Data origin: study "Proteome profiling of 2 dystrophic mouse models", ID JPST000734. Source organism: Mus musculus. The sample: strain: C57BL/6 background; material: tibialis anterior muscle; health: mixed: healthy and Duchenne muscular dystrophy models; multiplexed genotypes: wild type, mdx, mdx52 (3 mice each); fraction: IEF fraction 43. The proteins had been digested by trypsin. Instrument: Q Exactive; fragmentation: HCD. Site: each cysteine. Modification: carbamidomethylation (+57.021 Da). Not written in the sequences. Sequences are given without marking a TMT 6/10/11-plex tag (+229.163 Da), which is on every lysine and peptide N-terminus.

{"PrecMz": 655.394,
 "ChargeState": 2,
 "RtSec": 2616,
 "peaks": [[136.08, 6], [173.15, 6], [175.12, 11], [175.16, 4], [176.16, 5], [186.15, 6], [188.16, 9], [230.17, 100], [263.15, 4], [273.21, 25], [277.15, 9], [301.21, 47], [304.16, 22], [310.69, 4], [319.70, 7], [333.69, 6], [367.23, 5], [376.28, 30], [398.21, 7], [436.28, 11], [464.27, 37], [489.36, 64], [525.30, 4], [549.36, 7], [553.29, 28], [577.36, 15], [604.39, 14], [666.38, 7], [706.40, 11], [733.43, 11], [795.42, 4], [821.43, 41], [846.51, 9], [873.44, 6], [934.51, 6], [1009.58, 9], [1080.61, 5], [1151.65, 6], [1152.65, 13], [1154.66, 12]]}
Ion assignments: 376.28 y1+ +K, 489.36 y2+ +L, 604.39 y3+ +D, 733.43 y4+ +E, 846.51 y5+ +I, 1009.58 y6+ +Y, 301.21 b1+ +A, 464.27 b2+ +Y, 577.36 b3+ +I, 706.40 b4+ +E, 821.43 b5+ +D, 934.51 b6+ +L, 273.21 a1+, 436.28 a2+, 549.36 a3+, 136.08 imm(Y), 230.17 whole tag
ID: AYIEDLK
Match probability: 99%
Modifications: only the fixed ones; Bond coverage: 6 of 6; From protein: Leucine-rich repeat-containing protein 2 (Lrrc2, Q8VDB8); Location: 347-353; Precursor neutral mass: 1308.773 Da